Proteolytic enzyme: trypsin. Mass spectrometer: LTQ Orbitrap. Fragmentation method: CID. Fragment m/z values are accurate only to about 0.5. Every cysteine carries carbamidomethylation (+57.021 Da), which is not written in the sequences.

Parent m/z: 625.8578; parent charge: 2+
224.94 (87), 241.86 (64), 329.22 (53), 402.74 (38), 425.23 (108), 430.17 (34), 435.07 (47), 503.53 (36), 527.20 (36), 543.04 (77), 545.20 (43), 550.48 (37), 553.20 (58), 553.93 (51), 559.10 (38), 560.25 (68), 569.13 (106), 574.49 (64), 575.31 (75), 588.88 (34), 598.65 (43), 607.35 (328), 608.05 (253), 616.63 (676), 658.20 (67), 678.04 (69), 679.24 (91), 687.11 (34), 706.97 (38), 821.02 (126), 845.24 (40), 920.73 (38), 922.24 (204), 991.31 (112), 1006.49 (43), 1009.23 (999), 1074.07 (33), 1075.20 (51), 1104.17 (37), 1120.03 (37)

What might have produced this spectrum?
{"LQSTYVEGLLK": "99%"}

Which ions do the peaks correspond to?
- 559.10: y5+
- 658.20: y6+
- 922.24: y8+
- 1009.23: y9+
- 569.13: y10++
- 991.31: b9+
- 1104.17: b10+
- 224.94: b2-NH3+
- 821.02: b7+ or y7+
- 616.63: parent-H2O++

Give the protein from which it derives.
DNA polymerase I (polA, A0A2T5IQV1), residues 589 to 599; it is shared, with other genes numbering 1.

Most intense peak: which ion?
The ion at m/z 1009.23 is y9+, corresponding to the last 9 residues (STYVEGLLK), charge 1+.